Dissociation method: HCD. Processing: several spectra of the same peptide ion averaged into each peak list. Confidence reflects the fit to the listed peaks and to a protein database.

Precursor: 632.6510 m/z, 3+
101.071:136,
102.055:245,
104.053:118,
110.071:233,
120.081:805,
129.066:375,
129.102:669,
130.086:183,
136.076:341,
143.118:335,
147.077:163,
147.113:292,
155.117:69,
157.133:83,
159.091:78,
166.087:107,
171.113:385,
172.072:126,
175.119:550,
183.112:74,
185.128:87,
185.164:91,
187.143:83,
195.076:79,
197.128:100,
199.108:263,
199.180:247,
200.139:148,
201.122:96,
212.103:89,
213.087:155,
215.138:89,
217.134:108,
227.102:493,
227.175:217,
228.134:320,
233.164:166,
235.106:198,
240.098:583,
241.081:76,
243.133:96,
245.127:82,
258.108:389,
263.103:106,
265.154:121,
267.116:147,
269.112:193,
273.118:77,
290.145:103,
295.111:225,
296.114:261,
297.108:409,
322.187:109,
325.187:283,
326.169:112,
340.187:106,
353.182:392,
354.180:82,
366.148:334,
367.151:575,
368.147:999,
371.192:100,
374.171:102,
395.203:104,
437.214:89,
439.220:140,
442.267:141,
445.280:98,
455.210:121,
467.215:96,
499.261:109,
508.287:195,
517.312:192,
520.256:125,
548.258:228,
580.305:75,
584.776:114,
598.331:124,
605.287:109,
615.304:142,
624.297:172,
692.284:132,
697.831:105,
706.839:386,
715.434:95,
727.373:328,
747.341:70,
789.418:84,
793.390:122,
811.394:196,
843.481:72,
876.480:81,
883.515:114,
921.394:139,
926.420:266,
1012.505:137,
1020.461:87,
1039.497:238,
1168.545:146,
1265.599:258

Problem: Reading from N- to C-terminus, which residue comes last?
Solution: Arginine, written R.

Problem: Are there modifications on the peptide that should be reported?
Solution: Yes, record oxidation on Y10.

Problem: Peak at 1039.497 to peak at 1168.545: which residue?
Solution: The spacing comes out at 129.048. That corresponds to glutamate (E), residue mass 129.043.

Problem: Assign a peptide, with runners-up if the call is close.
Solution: EQIIFPEIDY[Oxidation]DKVDR
Reliability: secure

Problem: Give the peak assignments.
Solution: imm Q = 101.07, a1 = 102.06, imm F = 120.08, imm Y = 136.08, y1 = 175.12, b2-H2O = 240.10, b2-NH3 = 241.08, b2 = 258.11, y2-NH3 = 273.12, y2 = 290.15, internal PEI = 340.19, b3-H2O = 353.18, b3-H2O isotope = 354.18, b3 = 371.19, internal FPE = 374.17, internal PEID = 455.21, y4 = 517.31, y8++ = 520.26, y9++ = 584.78, y5-NH3 = 615.30, y10-H2O++ = 624.30, y11-H2O++ = 697.83, y11++ = 706.84, y6-H2O = 793.39, y6 = 811.39, y7 = 926.42, y8 = 1039.50, y9 = 1168.55, y10 = 1265.60

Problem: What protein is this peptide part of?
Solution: Large ribosomal subunit protein uL5 (rplE, P62399), residues 134 to 148.